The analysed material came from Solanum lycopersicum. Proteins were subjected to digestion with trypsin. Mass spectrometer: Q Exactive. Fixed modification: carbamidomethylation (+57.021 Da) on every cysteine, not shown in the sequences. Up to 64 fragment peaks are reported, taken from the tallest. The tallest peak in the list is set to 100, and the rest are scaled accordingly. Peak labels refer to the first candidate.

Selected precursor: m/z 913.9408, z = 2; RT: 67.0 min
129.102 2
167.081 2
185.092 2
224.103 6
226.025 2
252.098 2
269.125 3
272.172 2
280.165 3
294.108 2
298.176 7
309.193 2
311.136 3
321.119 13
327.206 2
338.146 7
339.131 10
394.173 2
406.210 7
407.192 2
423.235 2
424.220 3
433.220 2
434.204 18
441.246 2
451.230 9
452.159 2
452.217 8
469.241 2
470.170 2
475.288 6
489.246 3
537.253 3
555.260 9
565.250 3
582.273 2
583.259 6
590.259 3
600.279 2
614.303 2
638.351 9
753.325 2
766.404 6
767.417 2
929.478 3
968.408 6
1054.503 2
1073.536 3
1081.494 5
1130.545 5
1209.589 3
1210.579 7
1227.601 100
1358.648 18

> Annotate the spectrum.
475.29 = y4; 638.35 = y5; 766.40 = y7; 929.48 = y8; 1073.54 = y10; 1130.55 = y11; 1227.60 = y12; 614.30 = y12^2; 1358.65 = y13; 269.13 = b3; 469.24 = b5; 600.28 = b6; 129.10 = y1-18; 1209.59 = y12-18; 1210.58 = y12-17; 252.10 = b3-17; 338.15 = b4-18; 339.13 = b4-17; 451.23 = b5-18; 452.22 = b5-17; 582.27 = b6-18; 583.26 = b6-17; 441.25 = a5; 167.08 = internal PS-18; 185.09 = internal PS; 280.17 = internal PSL-18; 298.18 = internal PSL

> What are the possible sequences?
NGPSLMPGGSYGAYTNIK [99%]

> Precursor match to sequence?
+0.1 ppm, based on a calculated m/z of 913.9407.

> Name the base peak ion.
The peak at m/z 1227.601 belongs to y12, i.e. the last 12 residues (PGGSYGAYTNIK), charge 1+.